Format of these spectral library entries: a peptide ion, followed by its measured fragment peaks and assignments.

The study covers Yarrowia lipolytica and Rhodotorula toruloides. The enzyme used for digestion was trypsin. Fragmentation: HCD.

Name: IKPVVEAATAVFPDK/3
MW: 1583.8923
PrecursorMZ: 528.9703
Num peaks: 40
120.080 92 immonium F
129.101 999 y_1-18
145.096 108 int. AT-28
169.133 277 int. PV-28
173.091 125 int. AT
197.128 279 int. PV
242.185 264 b_2
296.196 144 int. PVV
359.192 935 y_3
369.231 93 b_7^2
389.210 99 y_7^2
425.239 172 int. PVVE
442.574 110
446.268 124 b_9-18^2
485.238 93
496.277 121 int. PVVEA
506.261 763 y_4
522.967 112 precursor-18^3
567.314 115 int. PVVEAA
605.329 663 y_5
616.276 109
650.352 86
663.358 742 y_13-18^2
666.417 129 b_6
672.363 162 y_13^2
676.367 599 y_6
737.456 240 b_7
777.414 779 y_7
808.493 249 b_8
830.439 107 y_8-18
844.417 107
848.452 248 y_8
851.373 125
891.530 109 b_9-18
901.477 138 y_9-18
919.487 180 y_9
980.579 129 b_10
1030.519 144 y_10-18
1129.589 288 y_11-18
1147.597 119 y_11
Assignment confidence: firm, 99%

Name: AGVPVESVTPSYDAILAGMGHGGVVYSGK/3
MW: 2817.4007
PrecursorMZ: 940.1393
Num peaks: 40
169.132 332
178.324 155
197.127 258
291.166 86 y_3
325.187 84 b_4
326.170 322 int. PVE
395.190 70
413.204 149 int. PVES
454.227 131 y_4
494.259 117
512.270 103 int. PVESV
553.298 101 b_6
595.306 127
613.317 143 int. PVESVT
766.407 110 y_8
858.428 90
864.433 331 y_26^3
864.764 999 y_26^3 M+1
897.788 80
903.469 70 y_9
960.483 133 y_10
989.987 613 y_20^2
990.486 853 y_20^2 M+1
1031.503 78 y_21-18^2
1040.509 565 y_21^2
1041.011 850 y_21^2 M+1
1090.039 103 y_22^2
1090.547 206 y_22^2 M+1
1133.555 270 b_24^2
1134.058 431 b_24^2 M+1
1146.537 66
1148.546 237 y_12
1189.076 70 y_24-18^2
1189.571 132 y_24-17^2
1198.080 283 y_24^2
1198.581 584 y_24^2 M+1
1219.582 191 y_13
1248.122 125
1296.638 243
1332.673 240 y_14
Assignment confidence: firm, 99%

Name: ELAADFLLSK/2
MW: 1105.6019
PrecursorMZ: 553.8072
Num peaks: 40
120.080 145 immonium F
136.075 384
159.090 722
175.118 132
186.122 261
197.127 207
199.179 201
213.086 330
215.138 501 a_2
234.144 242 y_2
238.633 210
243.133 202 b_2
269.094 168
296.159 265 b_3-18
314.152 269
342.146 264
347.228 139 y_3
369.151 143
423.162 304
440.190 213
441.173 303
447.736 179
448.238 652
476.260 999
482.226 173 b_5-18
526.262 194
535.260 167
536.246 573
607.381 232 y_5
662.341 182
716.362 875
722.407 608 y_6
772.904 400
793.443 515 y_7
864.480 747 y_8
882.467 254
883.469 265
892.471 303
995.550 286
996.552 465
Assignment confidence: firm, 99%

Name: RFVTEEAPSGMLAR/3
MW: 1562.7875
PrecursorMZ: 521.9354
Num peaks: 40
130.049 22
157.096 45 int. PS-28
175.118 36 y_1
185.091 60 int. PS
200.139 91
204.133 23
228.133 41
241.081 26 int. EE-18
259.091 35 int. EE
308.165 46 b_5-18^2
357.190 42 y_7-18^2
359.239 51 y_3
366.196 944 y_7^2
381.692 40 b_6^2
401.715 53 y_8^2
403.244 67 b_3
414.234 58
414.735 106
486.281 49 b_4-18
490.279 40 y_4
504.292 89 b_4
547.301 233 y_5
605.339 25 a_5
633.334 337 b_5
634.333 487 y_6
644.318 114
713.375 106 y_7-18
714.341 32
715.325 38
731.385 999 y_7
734.380 72 a_6
762.376 906 b_6
802.422 81 y_8
805.418 201 a_7
814.389 86
815.395 113 b_7-18
827.454 25
828.459 42
833.412 793 b_7
931.465 25 y_9
Assignment confidence: firm, 99%